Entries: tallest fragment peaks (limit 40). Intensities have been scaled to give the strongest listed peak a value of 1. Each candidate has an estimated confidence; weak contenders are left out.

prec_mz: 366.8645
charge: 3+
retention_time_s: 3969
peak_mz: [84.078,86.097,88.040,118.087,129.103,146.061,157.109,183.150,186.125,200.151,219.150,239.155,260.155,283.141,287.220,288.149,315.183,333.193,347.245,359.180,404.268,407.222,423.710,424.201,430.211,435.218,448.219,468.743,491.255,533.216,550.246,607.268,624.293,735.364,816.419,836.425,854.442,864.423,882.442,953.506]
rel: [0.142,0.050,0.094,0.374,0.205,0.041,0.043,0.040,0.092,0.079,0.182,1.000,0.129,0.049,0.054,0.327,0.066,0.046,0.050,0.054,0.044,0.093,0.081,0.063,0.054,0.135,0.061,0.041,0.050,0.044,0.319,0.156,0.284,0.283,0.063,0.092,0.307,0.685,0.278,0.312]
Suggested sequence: RMFDGKFVV (very high, 99%)
Chemical formula: C51H79N13O12S; Mass error: +2.3 ppm; Intensity explained: 45%; Backbone bonds with an ion: 6 of 8; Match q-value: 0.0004; Precursor neutral mass: 1097.572 Da
Fragment matches: 864.423 is b7-H2O; 118.087 is y1; 288.149 is b2; 550.246 is b4; 735.364 is b6; 607.268 is b5; 435.218 is b3; 260.155 is a2; 88.040 is imm D; 407.222 is a3; 186.125 is internal-GK; 448.219 is internal-FDGK; 359.180 is b6-H2O++; 491.255 is b8++; 333.193 is internal-GKF; 533.216 is b4-NH3

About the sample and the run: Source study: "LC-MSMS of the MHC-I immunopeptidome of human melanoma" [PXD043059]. The specimen is from Homo sapiens. Sample details: extract: MHC class I immunoprecipitated peptides. The workflow contained no protease digestion step. Note that the instrument was orbitrap.